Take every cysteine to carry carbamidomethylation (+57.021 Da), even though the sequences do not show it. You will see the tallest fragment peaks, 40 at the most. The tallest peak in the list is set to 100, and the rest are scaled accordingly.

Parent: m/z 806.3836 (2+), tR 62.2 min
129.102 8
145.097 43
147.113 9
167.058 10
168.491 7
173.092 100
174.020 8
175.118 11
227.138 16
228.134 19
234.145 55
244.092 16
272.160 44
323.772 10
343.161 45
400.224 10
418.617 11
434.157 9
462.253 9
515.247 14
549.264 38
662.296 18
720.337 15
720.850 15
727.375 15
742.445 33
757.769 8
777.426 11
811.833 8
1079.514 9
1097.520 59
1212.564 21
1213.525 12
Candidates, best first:
- TAVQDPTGDHQLDSK (confidence 99%)
Formula: C66H106N20O27 | Calculated monoisotopic mass: 1610.7536 Da | Mass error: -0.6 ppm | Explained intensity: 77% | Source protein: Agrin (TRIADDRAFT_57635, B3S003) | Position in protein: 127-141 | Observed mass: 1610.753 Da | Order not shown by the fragments: T1-A2, P6-D9, H10-Q11, L12-D13
Annotated peaks:
129.102 8 y1-H2O
145.097 43 a2
147.113 9 y1
167.058 10 unknown
168.491 7 unknown
173.092 100 b2
174.020 8 unknown
175.118 11 unknown
227.138 16 unknown
228.134 19 internal-VQ
234.145 55 y2
244.092 16 internal-QD
272.160 44 b3
323.772 10 unknown
343.161 45 internal-VQD
400.224 10 b4
418.617 11 unknown
434.157 9 unknown
462.253 9 y4
515.247 14 b5
549.264 38 y10++
662.296 18 y12-NH3++
720.337 15 y13++
720.850 15 unknown
727.375 15 y6
742.445 33 unknown
757.769 8 unknown
777.426 11 unknown
811.833 8 unknown
1079.514 9 y10-H2O
1097.520 59 y10
1212.564 21 y11
1213.525 12 unknown

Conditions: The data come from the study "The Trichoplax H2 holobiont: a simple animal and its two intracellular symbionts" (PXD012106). The sample was sourced from Trichoplax sp. H2. The sample: material: whole animals. Digestion enzyme: trypsin. Which instrument and fragmentation? Q Exactive and HCD.